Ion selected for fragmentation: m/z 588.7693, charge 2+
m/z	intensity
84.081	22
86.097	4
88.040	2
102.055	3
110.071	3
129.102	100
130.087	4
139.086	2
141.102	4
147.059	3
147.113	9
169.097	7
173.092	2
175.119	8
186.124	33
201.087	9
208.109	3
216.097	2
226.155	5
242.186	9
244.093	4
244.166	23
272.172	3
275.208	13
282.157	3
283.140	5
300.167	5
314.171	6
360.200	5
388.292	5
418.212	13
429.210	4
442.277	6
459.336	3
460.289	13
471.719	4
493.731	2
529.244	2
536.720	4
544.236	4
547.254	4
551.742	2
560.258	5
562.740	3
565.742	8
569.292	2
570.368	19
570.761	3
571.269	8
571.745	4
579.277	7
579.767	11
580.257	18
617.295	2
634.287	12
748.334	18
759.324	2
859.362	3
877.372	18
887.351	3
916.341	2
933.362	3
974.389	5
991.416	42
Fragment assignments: imm K-NH3 at 84.081 | imm E at 102.055 | y1-H2O at 129.102 | y1-NH3 at 130.087 | y1 at 147.113 | b2-NH3 at 169.097 | b2 at 186.124 | NE-CO internal at 216.097 | y2-H2O at 226.155 | NE internal at 244.093 | y2 at 244.166 | a3 at 272.172 | b3-H2O at 282.157 | b3-NH3 at 283.140 | b3 at 300.167 | y3 at 418.212 | b4 at 429.210 | y4-H2O at 529.244 | y4 at 547.254 | y9-NH3++ at 551.742 | y9++ at 560.258 | precursor-H2O++ at 579.767 | precursor-NH3++ at 580.257 | y5 at 634.287 | y6 at 748.334 | b7 at 759.324 | y7-H2O at 859.362 | y7 at 877.372 | b8-NH3 at 916.341 | y8-NH3 at 974.389 | y8 at 991.416
Peptide: GKNENSEC[Propionamide]PK
Certainty: high
Modified residues: propionamide on C8; Theoretical neutral mass: 1175.5241 Da; Precursor mass error: -0.0 ppm; Intensity explained: 69%; Bond coverage: 9 of 9; From protein: RNA-binding protein 28 (RBM28, Q9NW13); Protein's organism: Homo sapiens; Neutral mass: 1175.524 Da; Stretches of unproven order: none

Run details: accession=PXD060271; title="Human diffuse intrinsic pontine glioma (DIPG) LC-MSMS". The biological source of the sample is Homo sapiens. Sample details: material: cells; extract: anti-Flag immunoprecipitation. Protein cleavage by trypsin. For these measurements the instrument was Q Exactive HF and fragmentation was done by HCD.